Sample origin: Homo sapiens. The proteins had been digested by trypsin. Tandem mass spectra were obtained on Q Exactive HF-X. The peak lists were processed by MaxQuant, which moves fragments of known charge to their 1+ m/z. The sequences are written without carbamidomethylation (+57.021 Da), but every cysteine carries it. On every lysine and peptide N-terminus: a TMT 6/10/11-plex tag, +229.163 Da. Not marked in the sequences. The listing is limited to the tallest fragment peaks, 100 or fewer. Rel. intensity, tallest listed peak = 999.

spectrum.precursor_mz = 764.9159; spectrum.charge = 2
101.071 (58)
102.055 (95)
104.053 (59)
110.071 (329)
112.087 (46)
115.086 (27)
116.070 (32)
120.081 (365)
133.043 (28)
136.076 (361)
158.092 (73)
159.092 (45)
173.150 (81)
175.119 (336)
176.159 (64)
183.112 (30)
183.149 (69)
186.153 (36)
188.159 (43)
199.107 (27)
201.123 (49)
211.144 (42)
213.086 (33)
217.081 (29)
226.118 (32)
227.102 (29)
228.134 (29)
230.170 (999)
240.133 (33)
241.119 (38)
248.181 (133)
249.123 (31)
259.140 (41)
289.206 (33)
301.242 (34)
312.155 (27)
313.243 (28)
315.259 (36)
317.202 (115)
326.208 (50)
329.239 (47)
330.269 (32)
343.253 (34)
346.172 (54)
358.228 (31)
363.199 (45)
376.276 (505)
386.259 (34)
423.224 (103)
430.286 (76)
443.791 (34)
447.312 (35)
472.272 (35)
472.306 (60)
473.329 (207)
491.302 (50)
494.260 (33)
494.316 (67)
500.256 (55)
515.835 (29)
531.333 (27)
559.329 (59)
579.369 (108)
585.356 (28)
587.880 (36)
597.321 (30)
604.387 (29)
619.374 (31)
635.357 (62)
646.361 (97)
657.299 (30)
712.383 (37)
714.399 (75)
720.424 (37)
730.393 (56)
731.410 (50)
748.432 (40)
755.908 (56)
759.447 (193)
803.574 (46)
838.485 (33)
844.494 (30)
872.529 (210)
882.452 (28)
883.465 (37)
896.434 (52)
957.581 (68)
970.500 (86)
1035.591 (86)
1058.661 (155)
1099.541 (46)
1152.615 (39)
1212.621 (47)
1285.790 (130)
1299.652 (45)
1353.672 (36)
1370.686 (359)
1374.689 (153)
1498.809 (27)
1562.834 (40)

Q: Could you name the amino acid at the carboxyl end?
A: R = arginine.

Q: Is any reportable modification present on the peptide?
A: No, nothing to report.

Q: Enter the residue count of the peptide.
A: Length: 11 residues.

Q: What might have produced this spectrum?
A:
1) SLESLIYMSTR (confidence 0.99)

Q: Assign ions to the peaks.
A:
102.055: imm(E)
104.053: imm(M)
112.087: imm(R-NH3)
136.076: imm(Y)
158.092: y1-NH3
175.119: y1
230.170: whole tag
259.140: y2-NH3
289.206: a1
317.202: b1
346.172: y3-NH3
363.199: y3
430.286: b2
531.333: a3
559.329: b3
646.361: b4
657.299: y5
755.908: prec-H2O 2+
759.447: b5
872.529: b6
883.465: y7
970.500: y8
1035.591: b7
1099.541: y9
1212.621: y10

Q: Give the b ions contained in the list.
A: b1, b2, b3, b4, b5, b6 and b7.

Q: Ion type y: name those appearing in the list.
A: y1, y3, y5, y7, y8, y9 and y10.